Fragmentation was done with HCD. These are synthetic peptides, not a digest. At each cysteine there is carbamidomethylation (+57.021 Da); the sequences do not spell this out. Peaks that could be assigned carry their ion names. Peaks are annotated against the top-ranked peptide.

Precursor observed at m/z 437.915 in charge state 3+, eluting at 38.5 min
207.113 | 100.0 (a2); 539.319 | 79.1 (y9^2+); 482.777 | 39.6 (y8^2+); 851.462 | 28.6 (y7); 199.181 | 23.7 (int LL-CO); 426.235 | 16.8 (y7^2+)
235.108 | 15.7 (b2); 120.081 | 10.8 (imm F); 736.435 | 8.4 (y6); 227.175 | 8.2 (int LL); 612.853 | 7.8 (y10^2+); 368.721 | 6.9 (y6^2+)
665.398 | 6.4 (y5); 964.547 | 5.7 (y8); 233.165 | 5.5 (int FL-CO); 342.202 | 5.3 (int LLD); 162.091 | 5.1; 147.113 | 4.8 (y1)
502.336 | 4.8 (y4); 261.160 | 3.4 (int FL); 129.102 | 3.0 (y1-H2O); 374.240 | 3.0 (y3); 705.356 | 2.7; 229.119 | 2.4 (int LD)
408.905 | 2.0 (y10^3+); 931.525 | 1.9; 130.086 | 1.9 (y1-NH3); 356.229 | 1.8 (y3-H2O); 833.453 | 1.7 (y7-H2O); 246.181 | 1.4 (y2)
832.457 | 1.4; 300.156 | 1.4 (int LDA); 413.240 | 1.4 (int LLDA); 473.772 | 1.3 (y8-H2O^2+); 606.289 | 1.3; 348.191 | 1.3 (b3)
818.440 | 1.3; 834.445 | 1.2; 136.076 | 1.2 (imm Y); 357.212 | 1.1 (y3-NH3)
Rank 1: SFLLDAYKQVK
Match probability: 0.99
Other possibilities: none close
Modified residues: none | Elemental formula: C62H98N14O17 | Calculated monoisotopic mass: 1310.7234 Da | Observed mass: 1310.723 Da